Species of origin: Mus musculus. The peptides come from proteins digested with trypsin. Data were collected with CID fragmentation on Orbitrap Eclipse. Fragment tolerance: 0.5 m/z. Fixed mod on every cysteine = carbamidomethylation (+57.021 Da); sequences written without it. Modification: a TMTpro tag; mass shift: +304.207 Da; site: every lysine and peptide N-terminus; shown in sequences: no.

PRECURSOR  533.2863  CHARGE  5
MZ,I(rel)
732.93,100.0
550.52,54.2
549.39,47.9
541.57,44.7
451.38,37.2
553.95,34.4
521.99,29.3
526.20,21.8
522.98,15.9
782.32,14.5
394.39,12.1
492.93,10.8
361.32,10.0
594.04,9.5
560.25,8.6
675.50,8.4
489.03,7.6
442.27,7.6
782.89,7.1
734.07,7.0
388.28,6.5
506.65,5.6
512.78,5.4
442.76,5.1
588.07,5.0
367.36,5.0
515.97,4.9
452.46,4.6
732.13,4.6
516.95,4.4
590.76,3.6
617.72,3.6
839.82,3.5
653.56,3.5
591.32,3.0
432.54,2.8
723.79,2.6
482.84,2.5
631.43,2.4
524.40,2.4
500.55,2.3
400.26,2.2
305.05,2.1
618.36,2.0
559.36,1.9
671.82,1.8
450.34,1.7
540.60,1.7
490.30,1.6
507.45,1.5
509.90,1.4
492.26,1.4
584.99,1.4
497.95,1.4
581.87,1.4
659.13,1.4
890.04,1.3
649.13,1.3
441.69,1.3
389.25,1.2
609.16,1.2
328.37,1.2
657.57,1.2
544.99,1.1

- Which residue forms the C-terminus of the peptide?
  That is lysine (K).

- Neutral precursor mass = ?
  2661.395 Da [(m/z − 1.00728) × 5].

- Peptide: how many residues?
  Residue count: 15.

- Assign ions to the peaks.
  451.38	y1
452.46	y1 isotope
492.93	y3²⁺
550.52	y4²⁺
560.25	b2 or b7²⁺
631.43	b3
675.50	b9²⁺
732.93	b10²⁺
782.32	b11²⁺

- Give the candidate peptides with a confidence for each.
  RVAEDDEDDDVDTKK [98%]

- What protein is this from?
  Prothymosin alpha (Ptma, P26350), residues 90 to 104; the same sequence is also encoded elsewhere (other genes: 1).

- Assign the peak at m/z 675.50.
  m/z 675.50 is assigned as b9²⁺, that is, the first 9 residues (RVAEDDEDD), charge 2+.